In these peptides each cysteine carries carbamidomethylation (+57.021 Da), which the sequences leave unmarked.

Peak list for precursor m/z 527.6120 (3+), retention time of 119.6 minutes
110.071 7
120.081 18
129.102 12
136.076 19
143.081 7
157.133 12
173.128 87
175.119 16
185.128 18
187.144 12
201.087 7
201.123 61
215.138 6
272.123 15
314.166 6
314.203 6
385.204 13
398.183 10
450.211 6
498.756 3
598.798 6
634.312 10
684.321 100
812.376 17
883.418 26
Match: SLIAAELAQPHGSMR
How sure: 99%
Formula: C67H113N21O21S
Calculated mass: 1579.8141 Da
Precursor error: +0.1 ppm
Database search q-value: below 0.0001
Organism: Pseudomonas putida
Measured neutral mass: 1579.814 Da
Order taken from the database: S1-L2, A5-E6, P10-H11, G12-M14
Marked peaks: y1 (175.119) | y4 (450.211) | y6 (684.321) | y7 (812.376) | y8 (883.418) | y9^2 (498.756) | y11^2 (598.798) | y12^2 (634.312) | b2 (201.123) | b3 (314.203) | y7-NH3^2 (398.183) | a2 (173.128) | AA internal (143.081) | IA-CO internal (157.133) | IA internal (185.128) | AE internal (201.087) | AAE internal (272.123) | IAAE internal (385.204) | imm. H (110.071)

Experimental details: Species: Pseudomonas putida KT2440. Experimental condition: strain: PaW85 (KT2440 isogenic); material: whole cells; genotype: wild type; medium: M9 glucose + casamino acids; time: mid-log phase. Proteolytic enzyme: trypsin. The instrument was LTQ Orbitrap XL.